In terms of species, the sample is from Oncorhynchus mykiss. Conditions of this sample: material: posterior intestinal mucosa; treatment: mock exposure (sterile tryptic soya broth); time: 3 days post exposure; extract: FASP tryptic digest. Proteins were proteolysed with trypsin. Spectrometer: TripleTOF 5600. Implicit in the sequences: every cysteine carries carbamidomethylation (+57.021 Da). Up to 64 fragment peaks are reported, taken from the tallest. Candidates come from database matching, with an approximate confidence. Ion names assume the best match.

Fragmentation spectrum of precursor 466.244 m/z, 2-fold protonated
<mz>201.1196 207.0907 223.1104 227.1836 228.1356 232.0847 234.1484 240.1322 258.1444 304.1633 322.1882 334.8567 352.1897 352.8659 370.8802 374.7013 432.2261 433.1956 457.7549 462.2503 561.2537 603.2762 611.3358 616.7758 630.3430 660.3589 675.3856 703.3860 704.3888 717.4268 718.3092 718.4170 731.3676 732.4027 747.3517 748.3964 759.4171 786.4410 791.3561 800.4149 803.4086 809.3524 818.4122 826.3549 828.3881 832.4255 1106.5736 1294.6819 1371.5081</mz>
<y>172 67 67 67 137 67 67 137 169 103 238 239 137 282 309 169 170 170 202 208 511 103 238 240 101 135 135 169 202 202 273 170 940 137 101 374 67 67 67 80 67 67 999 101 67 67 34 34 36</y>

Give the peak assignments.
201.1196 b2, 240.1322 b3-H2O, 258.1444 b3, 304.1633 y2, 433.1956 y3, 561.2537 y4, 731.3676 y6, 818.4122 y7

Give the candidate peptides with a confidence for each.
LSGLQEER
Confidence in the match: 99%

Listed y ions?
y2, y3, y4, y6 and y7.

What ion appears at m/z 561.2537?
The m/z 561.2537 peak is y4, meaning the last 4 residues (QEER), charge 1+.